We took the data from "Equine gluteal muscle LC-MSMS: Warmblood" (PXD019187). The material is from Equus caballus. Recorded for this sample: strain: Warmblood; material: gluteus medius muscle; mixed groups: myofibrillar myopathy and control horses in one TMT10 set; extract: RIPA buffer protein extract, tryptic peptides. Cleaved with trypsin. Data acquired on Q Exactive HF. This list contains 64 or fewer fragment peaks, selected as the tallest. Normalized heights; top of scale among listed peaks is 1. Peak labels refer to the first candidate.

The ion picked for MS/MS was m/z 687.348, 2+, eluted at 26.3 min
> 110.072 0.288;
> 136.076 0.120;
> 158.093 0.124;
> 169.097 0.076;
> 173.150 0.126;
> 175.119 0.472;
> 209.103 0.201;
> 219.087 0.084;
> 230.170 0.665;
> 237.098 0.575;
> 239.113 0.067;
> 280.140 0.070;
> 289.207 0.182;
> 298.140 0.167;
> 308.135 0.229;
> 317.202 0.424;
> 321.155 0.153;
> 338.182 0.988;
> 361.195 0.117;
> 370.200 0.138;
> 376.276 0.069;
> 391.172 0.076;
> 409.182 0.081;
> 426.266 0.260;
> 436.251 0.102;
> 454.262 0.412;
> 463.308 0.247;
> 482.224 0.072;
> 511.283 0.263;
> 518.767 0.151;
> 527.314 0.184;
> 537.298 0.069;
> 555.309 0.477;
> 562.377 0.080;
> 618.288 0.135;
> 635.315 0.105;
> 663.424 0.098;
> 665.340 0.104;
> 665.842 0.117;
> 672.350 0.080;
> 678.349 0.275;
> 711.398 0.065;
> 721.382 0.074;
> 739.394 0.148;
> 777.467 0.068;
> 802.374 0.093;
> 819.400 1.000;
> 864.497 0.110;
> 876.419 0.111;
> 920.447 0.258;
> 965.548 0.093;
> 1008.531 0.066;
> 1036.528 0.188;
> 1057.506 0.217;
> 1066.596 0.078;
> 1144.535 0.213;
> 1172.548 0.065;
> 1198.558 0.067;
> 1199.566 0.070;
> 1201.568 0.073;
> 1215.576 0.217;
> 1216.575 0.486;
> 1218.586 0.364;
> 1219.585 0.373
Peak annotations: {"175.119": "y1", "338.182": "y2", "635.315": "y5", "819.400": "y7", "920.447": "y8", "1057.506": "y9", "317.202": "b1", "454.262": "b2", "555.309": "b3", "739.394": "b5", "370.200": "b5(2+)", "1036.528": "b8", "518.767": "b8(2+)", "158.093": "y1-NH3", "321.155": "y2-NH3", "618.288": "y5-NH3", "802.374": "y7-NH3", "436.251": "b2-H2O", "537.298": "b3-H2O", "721.382": "b5-H2O", "361.195": "b5-H2O(2+)", "289.207": "a1", "426.266": "a2", "527.314": "a3", "711.398": "a5", "1008.531": "a8", "678.349": "p-H2O(2+)", "169.097": "PA internal", "239.113": "HT internal", "298.140": "PAE internal", "482.224": "PSPAE internal", "110.072": "H immonium", "136.076": "Y immonium", "230.170": "whole tag"}
Assignment: (tmt)-SHTPSPAEYR
Match confidence: almost certain
Theoretical neutral mass: 1372.6938 Da | Explained intensity: 63% | Source protein: Myozenin 3 (MYOZ3, F7CA91) | Location: 207-216 | Observed mass: 1372.681 Da | Order not shown by the fragments: P4-S5, P6-E8